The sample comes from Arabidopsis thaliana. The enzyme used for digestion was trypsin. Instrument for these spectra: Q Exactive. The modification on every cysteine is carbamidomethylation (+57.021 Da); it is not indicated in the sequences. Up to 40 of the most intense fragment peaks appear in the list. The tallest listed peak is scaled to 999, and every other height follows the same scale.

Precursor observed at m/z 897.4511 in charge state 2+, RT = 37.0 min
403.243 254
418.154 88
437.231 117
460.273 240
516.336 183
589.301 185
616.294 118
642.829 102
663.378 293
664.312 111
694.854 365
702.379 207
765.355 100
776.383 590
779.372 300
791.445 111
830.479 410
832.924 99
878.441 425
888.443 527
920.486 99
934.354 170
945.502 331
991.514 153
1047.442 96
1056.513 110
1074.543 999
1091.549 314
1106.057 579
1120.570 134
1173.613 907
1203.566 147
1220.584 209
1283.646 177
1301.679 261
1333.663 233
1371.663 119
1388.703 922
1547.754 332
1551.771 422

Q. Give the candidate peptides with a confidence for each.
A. ELYSQVEDKIEGIDR - 0.99

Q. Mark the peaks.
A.
- 589.301: y5
- 642.829: y11-NH3^2
- 694.854: y12^2
- 702.379: y6
- 776.383: y13^2
- 830.479: y7
- 832.924: y14^2
- 888.443: precursor-H2O^2
- 945.502: y8
- 1074.543: y9
- 1173.613: y10
- 1283.646: y11-H2O
- 1301.679: y11
- 1371.663: y12-NH3
- 1388.703: y12
- 1551.771: y13